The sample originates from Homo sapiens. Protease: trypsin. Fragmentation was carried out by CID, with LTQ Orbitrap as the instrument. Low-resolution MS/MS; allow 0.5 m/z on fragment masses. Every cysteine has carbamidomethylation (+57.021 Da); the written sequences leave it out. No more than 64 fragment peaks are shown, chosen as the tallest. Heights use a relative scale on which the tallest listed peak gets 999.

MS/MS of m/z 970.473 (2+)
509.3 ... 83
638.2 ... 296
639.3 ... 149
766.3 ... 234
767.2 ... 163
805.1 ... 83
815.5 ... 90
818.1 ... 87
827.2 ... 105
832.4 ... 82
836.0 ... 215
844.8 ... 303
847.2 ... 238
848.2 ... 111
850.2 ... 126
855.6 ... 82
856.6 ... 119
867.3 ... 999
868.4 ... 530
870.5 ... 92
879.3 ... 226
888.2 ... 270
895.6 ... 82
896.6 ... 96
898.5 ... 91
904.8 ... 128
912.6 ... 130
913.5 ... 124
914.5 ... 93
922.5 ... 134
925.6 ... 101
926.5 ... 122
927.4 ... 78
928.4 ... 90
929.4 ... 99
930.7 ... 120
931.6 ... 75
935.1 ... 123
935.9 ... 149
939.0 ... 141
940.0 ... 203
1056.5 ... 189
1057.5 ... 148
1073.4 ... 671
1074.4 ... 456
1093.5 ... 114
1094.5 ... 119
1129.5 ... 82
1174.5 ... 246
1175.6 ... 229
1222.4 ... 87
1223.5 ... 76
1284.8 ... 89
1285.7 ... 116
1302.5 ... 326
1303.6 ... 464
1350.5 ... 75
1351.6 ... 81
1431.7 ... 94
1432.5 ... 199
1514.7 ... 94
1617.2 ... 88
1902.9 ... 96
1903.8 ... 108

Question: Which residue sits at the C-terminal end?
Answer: Phenylalanine [F].

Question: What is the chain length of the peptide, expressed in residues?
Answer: It contains 17 residues.

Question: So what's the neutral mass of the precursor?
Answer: 1938.931 Da. Working: subtract the proton mass 1.00728 from the m/z, then multiply by 2.

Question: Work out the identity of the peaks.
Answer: {"y6": 638.2, "y6 iso1": 639.3, "y7": 766.3, "b7": 847.2, "b7 iso1": 848.2, "y8-NH3": 850.2, "y8": 867.3, "y8 iso1": 868.4, "b9-NH3": 1056.5, "b9-NH3 iso1": 1057.5, "b9": 1073.4, "b9 iso1": 1074.4, "y10": 1093.5, "b10": 1174.5, "b10 iso1": 1175.6, "y11": 1222.4, "y11 iso1": 1223.5, "b11": 1302.5, "y12": 1350.5, "b12": 1431.7}

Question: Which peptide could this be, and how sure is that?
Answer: AQNLYQELLTQEGQASF
Conf.: 0.99
Next best: none

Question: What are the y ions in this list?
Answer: y6, y7, y8, y10, y11 and y12.